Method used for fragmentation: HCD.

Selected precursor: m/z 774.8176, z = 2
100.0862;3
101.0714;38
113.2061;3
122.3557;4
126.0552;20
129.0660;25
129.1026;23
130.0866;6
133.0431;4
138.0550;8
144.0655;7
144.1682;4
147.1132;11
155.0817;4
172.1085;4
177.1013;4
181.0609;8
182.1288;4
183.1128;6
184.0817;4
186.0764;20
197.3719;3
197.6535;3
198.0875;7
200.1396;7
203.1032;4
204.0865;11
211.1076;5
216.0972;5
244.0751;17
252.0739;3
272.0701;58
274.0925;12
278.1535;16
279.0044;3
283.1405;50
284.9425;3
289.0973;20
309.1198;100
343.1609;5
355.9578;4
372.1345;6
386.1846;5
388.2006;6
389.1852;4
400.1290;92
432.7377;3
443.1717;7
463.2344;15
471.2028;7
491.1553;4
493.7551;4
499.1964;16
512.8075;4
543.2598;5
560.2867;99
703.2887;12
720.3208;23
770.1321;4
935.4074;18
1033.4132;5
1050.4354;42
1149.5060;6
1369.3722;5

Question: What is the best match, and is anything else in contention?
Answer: (-17.03)-QC(+57.02)QVDSQC(+57.02)PGQMK
Confidence: near certain

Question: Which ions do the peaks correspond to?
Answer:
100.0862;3 [?]
101.0714;38 [imm Q]
113.2061;3 [?]
122.3557;4 [?]
126.0552;20 [?]
129.0660;25 [?]
129.1026;23 [y1-18]
130.0866;6 [y1-17]
133.0431;4 [imm C(cam)]
138.0550;8 [?]
144.0655;7 [?]
144.1682;4 [?]
147.1132;11 [y1]
155.0817;4 [internal PG]
172.1085;4 [?]
177.1013;4 [?]
181.0609;8 [?]
182.1288;4 [?]
183.1128;6 [?]
184.0817;4 [?]
186.0764;20 [?]
197.3719;3 [?]
197.6535;3 [?]
198.0875;7 [internal SQ-18]
200.1396;7 [?]
203.1032;4 [?]
204.0865;11 [?]
211.1076;5 [?]
216.0972;5 [internal SQ]
244.0751;17 [a2]
252.0739;3 [?]
272.0701;58 [b2]
274.0925;12 [?]
278.1535;16 [y2]
279.0044;3 [?]
283.1405;50 [internal PGQ]
284.9425;3 [?]
289.0973;20 [internal C(+57.02)Q]
309.1198;100 [?]
343.1609;5 [internal QVD]
355.9578;4 [?]
372.1345;6 [a3]
386.1846;5 [?]
388.2006;6 [y3-18]
389.1852;4 [y3-17]
400.1290;92 [b3]
432.7377;3 [?]
443.1717;7 [internal QC(+57.02)PG]
463.2344;15 [y4]
471.2028;7 [a4]
491.1553;4 [internal DSQC(+57.02)]
493.7551;4 [?]
499.1964;16 [b4]
512.8075;4 [?]
543.2598;5 [y5-17]
560.2867;99 [y5]
703.2887;12 [y6-17]
720.3208;23 [y6]
770.1321;4 [?]
935.4074;18 [y8]
1033.4132;5 [y9-17]
1050.4354;42 [y9]
1149.5060;6 [y10]
1369.3722;5 [?]